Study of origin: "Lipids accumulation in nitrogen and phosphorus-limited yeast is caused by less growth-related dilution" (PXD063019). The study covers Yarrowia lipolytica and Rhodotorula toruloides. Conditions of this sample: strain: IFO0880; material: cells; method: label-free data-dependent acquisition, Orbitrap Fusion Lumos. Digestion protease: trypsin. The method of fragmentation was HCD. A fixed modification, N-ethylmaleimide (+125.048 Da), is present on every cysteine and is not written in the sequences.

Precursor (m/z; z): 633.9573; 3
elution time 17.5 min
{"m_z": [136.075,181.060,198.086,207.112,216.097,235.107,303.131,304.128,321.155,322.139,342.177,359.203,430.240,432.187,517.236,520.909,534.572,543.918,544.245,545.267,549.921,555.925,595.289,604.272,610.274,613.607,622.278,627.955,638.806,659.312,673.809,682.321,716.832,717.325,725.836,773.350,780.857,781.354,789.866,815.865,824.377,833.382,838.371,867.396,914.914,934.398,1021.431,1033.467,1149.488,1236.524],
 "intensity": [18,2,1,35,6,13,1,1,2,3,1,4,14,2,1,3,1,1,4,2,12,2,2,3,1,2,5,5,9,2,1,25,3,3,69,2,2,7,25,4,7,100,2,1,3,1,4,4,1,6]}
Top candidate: AYSQSSSRPYNNDAPSR [confident, 99%]
Formula: C78H118N26O30 | Mass error: -0.3 ppm | Bond coverage: 13 of 16 | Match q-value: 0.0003 | Neutral mass: 1898.850 Da
Marked peaks:
* 359.203 = y3
* 430.240 = y4
* 545.267 = y5
* 659.312 = y6
* 773.350 = y7
* 1033.467 = y9
* 517.236 = y9++
* 595.289 = y10++
* 638.806 = y11++
* 682.321 = y12++
* 725.836 = y13++
* 789.866 = y14++
* 833.382 = y15++
* 555.925 = y15+++
* 914.914 = y16++
* 610.274 = y16+++
* 235.107 = b2
* 322.139 = b3
* 867.396 = b8
* 342.177 = y3-NH3
* 321.155 = y6-H2O++
* 673.809 = y12-NH3++
* 716.832 = y13-H2O++
* 717.325 = y13-NH3++
* 780.857 = y14-H2O++
* 781.354 = y14-NH3++
* 824.377 = y15-H2O++
* 304.128 = b3-H2O
* 432.187 = b4-H2O
* 207.112 = a2
* 627.955 = parent-H2O+++
* 198.086 = internal SQ-H2O
* 216.097 = internal SQ
* 303.131 = internal SQS
* 136.075 = imm Y